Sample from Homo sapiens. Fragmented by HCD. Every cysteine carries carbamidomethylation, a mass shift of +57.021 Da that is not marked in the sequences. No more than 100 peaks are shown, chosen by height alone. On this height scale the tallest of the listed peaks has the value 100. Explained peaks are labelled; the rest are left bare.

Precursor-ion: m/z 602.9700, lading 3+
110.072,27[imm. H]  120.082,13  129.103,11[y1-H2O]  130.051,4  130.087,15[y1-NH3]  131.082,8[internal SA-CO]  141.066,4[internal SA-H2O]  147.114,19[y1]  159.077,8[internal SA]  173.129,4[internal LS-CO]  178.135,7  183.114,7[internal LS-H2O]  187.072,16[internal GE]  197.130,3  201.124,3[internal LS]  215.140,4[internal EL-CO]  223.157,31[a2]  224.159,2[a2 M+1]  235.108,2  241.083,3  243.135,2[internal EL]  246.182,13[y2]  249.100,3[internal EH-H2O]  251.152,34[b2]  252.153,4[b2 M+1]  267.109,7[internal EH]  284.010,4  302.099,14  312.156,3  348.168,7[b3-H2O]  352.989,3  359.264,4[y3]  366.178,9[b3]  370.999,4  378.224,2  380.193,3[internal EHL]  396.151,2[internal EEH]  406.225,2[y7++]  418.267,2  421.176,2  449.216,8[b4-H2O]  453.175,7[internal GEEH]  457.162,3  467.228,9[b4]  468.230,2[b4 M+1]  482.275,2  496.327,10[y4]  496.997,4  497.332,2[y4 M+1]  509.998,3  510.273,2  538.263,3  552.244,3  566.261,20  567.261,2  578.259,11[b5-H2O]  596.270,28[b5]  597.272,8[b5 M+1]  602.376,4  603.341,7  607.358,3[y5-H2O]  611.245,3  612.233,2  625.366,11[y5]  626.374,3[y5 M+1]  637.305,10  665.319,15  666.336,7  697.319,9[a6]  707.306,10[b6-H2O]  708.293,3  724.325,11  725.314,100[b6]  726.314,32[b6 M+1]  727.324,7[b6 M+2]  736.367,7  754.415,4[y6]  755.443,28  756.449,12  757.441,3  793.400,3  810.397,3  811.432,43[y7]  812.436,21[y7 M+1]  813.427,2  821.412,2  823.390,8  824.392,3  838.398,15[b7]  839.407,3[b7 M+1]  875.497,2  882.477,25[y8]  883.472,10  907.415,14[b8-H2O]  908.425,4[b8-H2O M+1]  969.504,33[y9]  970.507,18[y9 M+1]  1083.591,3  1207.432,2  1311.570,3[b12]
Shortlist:
  HIDTEELSAGEEHLVK | 99%
Mods: none | Formula: C77H123N21O29 | Calculated monoisotopic mass: 1805.8796 Da | Precursor mass error: +4.8 ppm | Cleavages seen: 14 of 15 | From protein: KIF-binding protein (KIFBP, Q96EK5) | Taxon: Homo sapiens | Observed mass: 1805.888 Da | Order not shown by the fragments: H1-I2